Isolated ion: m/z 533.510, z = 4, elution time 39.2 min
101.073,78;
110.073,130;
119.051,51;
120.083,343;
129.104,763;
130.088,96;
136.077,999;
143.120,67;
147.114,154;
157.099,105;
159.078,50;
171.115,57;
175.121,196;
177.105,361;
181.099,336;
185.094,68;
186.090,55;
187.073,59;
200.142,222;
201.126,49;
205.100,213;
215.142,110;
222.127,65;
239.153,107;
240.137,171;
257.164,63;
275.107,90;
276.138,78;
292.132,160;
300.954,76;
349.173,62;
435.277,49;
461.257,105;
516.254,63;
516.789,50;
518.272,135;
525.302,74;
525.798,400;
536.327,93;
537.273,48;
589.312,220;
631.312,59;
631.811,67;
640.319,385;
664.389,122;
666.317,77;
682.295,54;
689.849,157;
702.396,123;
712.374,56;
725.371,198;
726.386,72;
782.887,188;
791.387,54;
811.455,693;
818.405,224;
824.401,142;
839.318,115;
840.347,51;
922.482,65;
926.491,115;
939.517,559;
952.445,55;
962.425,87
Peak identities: imm Q = 101.073, imm H = 110.073, imm F = 120.083, imm Y = 136.077, y1 = 175.121, b2-NH3 = 275.107, internal GFA = 276.138, b2 = 292.132, y4 = 518.272, y5 = 589.312, y11-H2O++ = 631.312, y11-NH3++ = 631.811, y11++ = 640.319, b6 = 682.295, y12++ = 689.849, y6 = 702.396, y13++ = 725.371, y14++ = 782.887, y15++ = 818.405, y8 = 926.491
Putative IDs:
1) YQGFADAVSEHSHLATQNR (prob. 0.99)
PTMs: none
Theoretical neutral mass: 2129.9879 Da
Intensity explained: 38%
From protein: LacI family DNA-binding transcriptional regulator (KII88_01885, A0AB35FXQ3)
Observed mass: 2130.011 Da
Order taken from the database: Y1-Q2, G3-F4, S9-H11, S12-H13, T16-N18
Another precursor seems to contribute: KQFQTFLR, charge 2, m/z 534.31; its peaks: b2 = 257.164, y3 = 435.277, y4 = 536.327, y5 = 664.389, y6 = 811.455, y7 = 939.517

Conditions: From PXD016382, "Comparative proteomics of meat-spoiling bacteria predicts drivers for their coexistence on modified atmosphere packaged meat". The proteins had been digested by trypsin. Instrument and fragmentation method: Q Exactive HF-X, HCD.